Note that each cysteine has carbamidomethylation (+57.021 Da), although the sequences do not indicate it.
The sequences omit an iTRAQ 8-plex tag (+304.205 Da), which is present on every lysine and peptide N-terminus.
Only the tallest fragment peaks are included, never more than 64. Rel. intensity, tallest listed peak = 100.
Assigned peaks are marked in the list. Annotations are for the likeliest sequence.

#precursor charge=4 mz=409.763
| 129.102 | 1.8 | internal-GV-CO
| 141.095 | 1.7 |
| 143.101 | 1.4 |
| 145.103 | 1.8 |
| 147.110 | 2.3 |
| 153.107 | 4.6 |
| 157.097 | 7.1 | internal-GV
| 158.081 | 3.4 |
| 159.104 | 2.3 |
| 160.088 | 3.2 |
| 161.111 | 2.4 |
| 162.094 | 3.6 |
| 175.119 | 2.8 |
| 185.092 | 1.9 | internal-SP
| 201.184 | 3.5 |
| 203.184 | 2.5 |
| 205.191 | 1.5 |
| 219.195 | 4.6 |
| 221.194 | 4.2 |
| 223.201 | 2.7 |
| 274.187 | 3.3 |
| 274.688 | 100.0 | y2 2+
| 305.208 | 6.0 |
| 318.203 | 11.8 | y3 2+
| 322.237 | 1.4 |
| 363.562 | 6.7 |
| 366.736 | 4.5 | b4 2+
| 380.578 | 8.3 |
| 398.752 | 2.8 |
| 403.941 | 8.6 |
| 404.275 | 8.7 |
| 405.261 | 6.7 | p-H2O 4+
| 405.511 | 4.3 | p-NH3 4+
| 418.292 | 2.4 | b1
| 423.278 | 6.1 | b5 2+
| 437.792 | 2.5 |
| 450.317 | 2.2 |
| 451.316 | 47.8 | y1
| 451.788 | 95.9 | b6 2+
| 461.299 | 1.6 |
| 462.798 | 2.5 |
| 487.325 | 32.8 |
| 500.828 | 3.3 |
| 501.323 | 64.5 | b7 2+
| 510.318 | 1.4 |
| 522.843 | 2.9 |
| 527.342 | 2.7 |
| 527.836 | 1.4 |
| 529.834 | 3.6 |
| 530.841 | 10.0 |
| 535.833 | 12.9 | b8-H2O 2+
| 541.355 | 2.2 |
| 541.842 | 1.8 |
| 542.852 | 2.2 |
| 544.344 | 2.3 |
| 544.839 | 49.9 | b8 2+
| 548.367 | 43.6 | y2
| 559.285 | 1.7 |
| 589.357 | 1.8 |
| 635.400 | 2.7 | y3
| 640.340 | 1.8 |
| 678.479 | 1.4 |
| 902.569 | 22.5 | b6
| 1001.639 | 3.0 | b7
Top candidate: IRGTIGVSPK - secure, 99%
Formula: C59[13C]14H130N20[15N]2O19
Theoretical neutral mass: 1635.0293 Da
Matched intensity: 73%
Backbone bonds with an ion: 7 of 9
From protein: 60S ribosomal protein L7 (PTTT1_LOCUS23247, A0A8J9T5X0)
Position in protein: 84-93
Observed mass: 1635.023 Da
Residues the ladder does not order: R2-T4

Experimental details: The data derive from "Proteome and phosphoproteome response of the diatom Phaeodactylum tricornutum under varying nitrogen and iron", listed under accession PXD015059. organism=Phaeodactylum tricornutum. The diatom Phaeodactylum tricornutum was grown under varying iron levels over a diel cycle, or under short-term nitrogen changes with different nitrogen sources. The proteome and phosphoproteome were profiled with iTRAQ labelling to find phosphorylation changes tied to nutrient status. Recorded for this sample: material: cells. Peptides were generated by digestion with trypsin. MS instrument: LTQ Orbitrap Velos.